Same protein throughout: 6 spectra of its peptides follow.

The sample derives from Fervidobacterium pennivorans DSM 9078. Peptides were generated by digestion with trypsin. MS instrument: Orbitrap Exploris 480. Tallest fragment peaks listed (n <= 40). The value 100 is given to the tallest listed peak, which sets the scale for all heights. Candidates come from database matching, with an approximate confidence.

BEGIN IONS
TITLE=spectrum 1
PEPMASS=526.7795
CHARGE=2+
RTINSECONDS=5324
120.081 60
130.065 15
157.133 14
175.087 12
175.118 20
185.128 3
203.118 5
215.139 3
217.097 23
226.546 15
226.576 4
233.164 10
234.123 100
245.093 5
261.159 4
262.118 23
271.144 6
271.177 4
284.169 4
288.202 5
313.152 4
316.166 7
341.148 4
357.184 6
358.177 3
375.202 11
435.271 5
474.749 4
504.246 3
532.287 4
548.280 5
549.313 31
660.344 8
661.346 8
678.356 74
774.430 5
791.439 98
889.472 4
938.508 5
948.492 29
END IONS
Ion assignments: 234.123: a2, 791.439: y6, 678.356: y5, 120.081: immonium F, 549.313: y4, 262.118: b2, 175.118: y1, 375.202: b3, 233.164: internal FL-28, 660.344: y5-18, 938.508: y7, 288.202: y2, 435.271: y3, 245.093: b2-17, 532.287: y4-17, 271.177: y2-17, 261.159: internal FL, 504.246: b4, 358.177: b3-17
What it could be:
1. NFLENFLR - 99%

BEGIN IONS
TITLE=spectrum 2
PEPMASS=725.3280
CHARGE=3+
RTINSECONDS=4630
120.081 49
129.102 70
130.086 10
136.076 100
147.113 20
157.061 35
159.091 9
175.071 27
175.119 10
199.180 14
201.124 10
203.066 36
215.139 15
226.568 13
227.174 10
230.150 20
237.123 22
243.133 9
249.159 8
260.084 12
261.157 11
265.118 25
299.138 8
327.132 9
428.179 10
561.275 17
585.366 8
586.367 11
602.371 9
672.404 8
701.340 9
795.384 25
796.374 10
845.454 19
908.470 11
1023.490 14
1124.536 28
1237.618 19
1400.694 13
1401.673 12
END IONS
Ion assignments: 136.076: immonium Y, 129.102: y1-18, 203.066: b2, 1124.536: y9, 175.071: a2, 265.118: internal YT, 795.384: y6, 237.123: internal YT-28, 147.113: y1, 1237.618: y10, 561.275: y4, 215.139: internal LT, 1023.490: y8, 1400.694: y11, 260.084: b3, 908.470: y7, 261.157: y2, 428.179: internal YTY, 130.086: y1-17, 327.132: internal YY, 299.138: internal YY-28
What it could be:
1. SDGSYTYYLTDIAYHYNK - 99%

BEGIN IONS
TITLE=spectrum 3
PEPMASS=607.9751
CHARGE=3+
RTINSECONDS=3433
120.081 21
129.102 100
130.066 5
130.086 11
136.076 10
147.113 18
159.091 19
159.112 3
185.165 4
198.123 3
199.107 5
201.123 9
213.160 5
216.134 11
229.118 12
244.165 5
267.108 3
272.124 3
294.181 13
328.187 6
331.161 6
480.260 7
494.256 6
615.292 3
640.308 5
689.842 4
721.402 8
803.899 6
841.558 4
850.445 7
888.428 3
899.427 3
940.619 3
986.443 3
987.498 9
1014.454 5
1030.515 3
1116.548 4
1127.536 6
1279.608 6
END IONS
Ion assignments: 129.102: y1-18, 120.081: immonium F, 159.091: immonium W, 147.113: y1, 294.181: y2, 229.118: internal DL, 130.086: y1-17, 216.134: b2, 136.076: immonium Y, 987.498: y8, 201.123: internal DL-28, 721.402: y6, 480.260: y3, 850.445: y7, 1279.608: y10, 494.256: y8^2, 328.187: internal DLV, 331.161: b3, 803.899: y13^2, 640.308: y10^2, 213.160: internal LV, 199.107: b2-17, 185.165: internal LV-28, 689.842: y11^2, 1116.548: y9, 198.123: b2-18, 615.292: b11^2, 267.108: internal EH
What it could be:
1. SKDLVYEHEGAIWFK - 99%

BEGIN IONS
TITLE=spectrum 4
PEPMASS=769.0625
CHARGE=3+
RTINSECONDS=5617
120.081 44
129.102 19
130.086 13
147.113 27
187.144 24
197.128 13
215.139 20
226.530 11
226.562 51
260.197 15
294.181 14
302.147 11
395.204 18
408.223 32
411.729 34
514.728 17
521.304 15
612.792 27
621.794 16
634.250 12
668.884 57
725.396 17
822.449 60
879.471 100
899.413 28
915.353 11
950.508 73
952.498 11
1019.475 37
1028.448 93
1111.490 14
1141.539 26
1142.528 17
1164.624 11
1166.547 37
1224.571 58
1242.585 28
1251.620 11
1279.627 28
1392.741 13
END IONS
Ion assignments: 879.471: y8, 1028.448: b9, 950.508: y9, 822.449: y7, 1224.571: b11-18, 120.081: immonium F, 411.729: y7^2, 408.223: y3, 899.413: b8, 1242.585: b11, 612.792: b11-18^2, 147.113: y1, 1141.539: b10, 187.144: internal IT-28, 215.139: internal IT, 129.102: y1-18, 395.204: b4, 514.728: b9^2, 725.396: y6, 621.794: b11^2, 521.304: y4, 294.181: y2, 197.128: internal IT-18, 130.086: y1-17, 634.250: internal PMFEE, 302.147: internal PGF
What it could be:
1. LSGHPMFEEITIAGPGFINFK - 99%

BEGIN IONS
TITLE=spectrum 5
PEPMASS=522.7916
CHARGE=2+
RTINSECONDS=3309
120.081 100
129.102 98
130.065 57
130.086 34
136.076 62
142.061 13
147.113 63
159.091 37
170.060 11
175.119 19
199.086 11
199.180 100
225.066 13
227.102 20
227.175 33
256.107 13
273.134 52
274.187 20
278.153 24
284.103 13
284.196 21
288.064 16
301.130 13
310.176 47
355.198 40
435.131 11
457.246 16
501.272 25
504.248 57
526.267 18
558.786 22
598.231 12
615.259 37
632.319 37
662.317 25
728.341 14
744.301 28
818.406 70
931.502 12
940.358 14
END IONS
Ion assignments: 199.180: a2, 818.406: y8, 504.248: y4, 355.198: internal PEK, 227.175: b2, 662.317: y6, 278.153: y2, 284.196: b3, 457.246: y9-18^2
What it could be:
1. LLGVSAPEKM - 99%

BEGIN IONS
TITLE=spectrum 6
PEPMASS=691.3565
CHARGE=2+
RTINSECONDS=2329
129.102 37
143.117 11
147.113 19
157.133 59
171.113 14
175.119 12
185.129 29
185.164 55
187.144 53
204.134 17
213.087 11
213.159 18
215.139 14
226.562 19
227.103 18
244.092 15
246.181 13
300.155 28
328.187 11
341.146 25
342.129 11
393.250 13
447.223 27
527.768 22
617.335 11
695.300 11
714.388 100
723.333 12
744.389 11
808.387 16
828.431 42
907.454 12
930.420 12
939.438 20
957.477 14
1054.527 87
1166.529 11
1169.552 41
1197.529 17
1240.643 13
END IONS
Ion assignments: 714.388: y7, 1054.527: y10, 185.164: a2, 828.431: y8, 1169.552: y11, 341.146: internal PEN, 527.768: y10^2, 227.103: internal PE, 213.159: b2, 244.092: internal EN, 957.477: y9, 171.113: internal GL, 175.119: y1, 342.129: internal DPE, 617.335: y6, 328.187: b3, 143.117: internal GL-28, 213.087: internal DP
What it could be:
1. IVDPENPGLSNAR - 99%

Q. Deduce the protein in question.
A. Arginine--tRNA ligase (argS, H9UA12).

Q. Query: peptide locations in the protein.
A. LSGHPMFEEITIAGPGFINFK (62-82), NFLENFLR (90-97), SKDLVYEHEGAIWFK (267-281), SDGSYTYYLTDIAYHYNK (296-313), IVDPENPGLSNAR (504-516), LLGVSAPEKM (533-542).

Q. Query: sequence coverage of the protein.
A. They account for 85 of the protein's 542 residues (16%).